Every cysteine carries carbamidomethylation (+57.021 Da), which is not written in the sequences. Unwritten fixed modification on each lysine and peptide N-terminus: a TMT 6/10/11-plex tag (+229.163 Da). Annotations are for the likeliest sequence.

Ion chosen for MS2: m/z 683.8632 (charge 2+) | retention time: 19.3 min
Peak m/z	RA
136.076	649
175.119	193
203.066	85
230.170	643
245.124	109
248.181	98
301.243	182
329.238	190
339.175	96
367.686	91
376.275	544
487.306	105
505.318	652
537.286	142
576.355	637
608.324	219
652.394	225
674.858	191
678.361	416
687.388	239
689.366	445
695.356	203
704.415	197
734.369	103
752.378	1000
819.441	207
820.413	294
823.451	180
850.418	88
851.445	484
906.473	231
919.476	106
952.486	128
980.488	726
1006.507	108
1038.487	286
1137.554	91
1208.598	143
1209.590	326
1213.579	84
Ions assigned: y1 +R = 175.119, y6 = 678.361, y10 = 1038.487, b1 +V = 329.238, b5 = 689.366, b6 +M = 820.413, b7 +V = 919.476, b8 +S = 1006.507, y2-NH3 = 245.124, a1 = 301.243, precursor-H2O++ = 674.858, tag ion = 230.170
Proposed sequence: VSTGDMVSVSR (0.99)
Modified residues: only the fixed ones
Theoretical neutral mass: 1365.7125 Da
Bond coverage: 6 of 10
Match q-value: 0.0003
Neutral mass: 1365.712 Da
Apparently also in the isolation window: SYGASGVEYSDQAEK/3 at m/z 683.68, with y1 = 376.275, y2 = 505.318, b3 = 537.286, y3 = 576.355, b4 = 608.324, b5 = 695.356, y4 = 704.415, b6 = 752.378, y5 = 819.441, b7 = 851.445, y6 = 906.473, b8 = 980.488

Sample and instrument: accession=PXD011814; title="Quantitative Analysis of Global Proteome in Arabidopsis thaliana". The biological source of the sample is Arabidopsis thaliana. Conditions of this sample: material: seedling. Proteolysis: trypsin. Run on Q Exactive, fragmented with HCD.